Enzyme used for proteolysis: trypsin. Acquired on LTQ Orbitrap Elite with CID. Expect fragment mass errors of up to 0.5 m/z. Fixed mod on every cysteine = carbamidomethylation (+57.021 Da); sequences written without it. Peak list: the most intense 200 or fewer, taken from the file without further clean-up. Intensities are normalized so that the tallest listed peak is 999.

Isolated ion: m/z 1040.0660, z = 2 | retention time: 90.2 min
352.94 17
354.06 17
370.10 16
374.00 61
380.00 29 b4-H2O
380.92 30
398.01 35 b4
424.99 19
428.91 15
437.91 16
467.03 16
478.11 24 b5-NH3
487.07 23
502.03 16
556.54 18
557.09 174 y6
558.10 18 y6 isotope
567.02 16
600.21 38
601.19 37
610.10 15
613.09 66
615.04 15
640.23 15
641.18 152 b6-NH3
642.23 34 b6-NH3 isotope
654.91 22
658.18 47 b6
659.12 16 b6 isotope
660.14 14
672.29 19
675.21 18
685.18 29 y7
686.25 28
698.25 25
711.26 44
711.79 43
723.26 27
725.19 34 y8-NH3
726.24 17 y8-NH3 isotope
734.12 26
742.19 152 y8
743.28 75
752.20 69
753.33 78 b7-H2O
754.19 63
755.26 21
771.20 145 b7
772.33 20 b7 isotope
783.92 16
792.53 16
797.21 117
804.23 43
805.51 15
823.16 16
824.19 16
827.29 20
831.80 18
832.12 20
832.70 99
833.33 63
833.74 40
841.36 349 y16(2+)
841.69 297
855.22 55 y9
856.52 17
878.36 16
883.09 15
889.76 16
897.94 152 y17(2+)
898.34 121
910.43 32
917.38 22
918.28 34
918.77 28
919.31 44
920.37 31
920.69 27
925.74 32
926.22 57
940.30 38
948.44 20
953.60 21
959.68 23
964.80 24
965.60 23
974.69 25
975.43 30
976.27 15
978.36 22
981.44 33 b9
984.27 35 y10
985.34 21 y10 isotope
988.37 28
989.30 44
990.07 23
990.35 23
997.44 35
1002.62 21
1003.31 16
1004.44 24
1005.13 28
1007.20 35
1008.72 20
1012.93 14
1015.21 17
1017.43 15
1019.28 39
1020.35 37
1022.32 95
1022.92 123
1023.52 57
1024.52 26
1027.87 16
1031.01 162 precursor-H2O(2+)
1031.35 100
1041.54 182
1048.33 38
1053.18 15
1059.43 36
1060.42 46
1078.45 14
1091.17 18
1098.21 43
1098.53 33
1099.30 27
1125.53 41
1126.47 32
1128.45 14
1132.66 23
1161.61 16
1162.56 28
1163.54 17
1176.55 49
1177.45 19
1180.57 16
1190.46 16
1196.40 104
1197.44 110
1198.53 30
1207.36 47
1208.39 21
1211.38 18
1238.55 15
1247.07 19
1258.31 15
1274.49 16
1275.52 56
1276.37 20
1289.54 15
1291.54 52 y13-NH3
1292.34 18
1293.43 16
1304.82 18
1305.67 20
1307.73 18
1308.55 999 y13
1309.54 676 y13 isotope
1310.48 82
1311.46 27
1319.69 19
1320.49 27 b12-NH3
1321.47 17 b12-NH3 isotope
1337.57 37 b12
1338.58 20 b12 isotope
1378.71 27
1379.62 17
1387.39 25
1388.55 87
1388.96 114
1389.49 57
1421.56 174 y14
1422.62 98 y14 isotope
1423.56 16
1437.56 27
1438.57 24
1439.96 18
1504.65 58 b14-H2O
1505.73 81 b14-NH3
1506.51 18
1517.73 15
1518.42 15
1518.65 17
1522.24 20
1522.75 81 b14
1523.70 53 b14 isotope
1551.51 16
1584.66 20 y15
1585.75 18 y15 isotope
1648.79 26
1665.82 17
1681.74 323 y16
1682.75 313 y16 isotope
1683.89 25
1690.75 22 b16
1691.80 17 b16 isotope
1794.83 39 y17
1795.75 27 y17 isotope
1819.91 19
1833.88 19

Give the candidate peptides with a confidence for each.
{"QGVLPYLPLNELGKPAQQGG": "near certain"}

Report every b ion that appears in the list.
b4, b6, b7, b9, b12, b14 and b16.

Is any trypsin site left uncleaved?
It has none.